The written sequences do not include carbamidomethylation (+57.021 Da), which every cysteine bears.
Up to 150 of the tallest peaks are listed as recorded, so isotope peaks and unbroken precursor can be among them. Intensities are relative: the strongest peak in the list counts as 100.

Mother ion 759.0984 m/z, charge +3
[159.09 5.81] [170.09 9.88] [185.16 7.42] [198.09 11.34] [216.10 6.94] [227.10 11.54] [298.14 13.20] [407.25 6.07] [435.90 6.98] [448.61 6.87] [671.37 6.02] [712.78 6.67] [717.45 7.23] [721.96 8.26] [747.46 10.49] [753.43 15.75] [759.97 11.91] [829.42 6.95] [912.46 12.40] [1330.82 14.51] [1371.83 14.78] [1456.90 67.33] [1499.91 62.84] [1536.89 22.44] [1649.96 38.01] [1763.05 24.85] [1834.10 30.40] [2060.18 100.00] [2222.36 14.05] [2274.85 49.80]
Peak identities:
1536.89: y14
1649.96: y15
1763.05: y16
1834.10: y17
2060.18: y19
216.10: b2
198.09: b2-H2O
753.43: prec-NH3+++
227.10: PE internal
298.14: PEA internal
Proposed peptide: QSPEALLEALRDPVLALQGVR
Est. probability: 90%
Mods: none | Molecular formula: C100H171N29O31 | Theoretical neutral mass: 2274.2696 Da | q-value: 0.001 | Observed mass: 2274.273 Da | Order taken from the database: Q1-S2, P3-E4, E8-R21

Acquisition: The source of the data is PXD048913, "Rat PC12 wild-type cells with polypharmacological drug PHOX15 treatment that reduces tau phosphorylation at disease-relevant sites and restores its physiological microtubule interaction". The specimen is from Rattus norvegicus. Cleavage enzyme: trypsin. Instrument used: Q Exactive.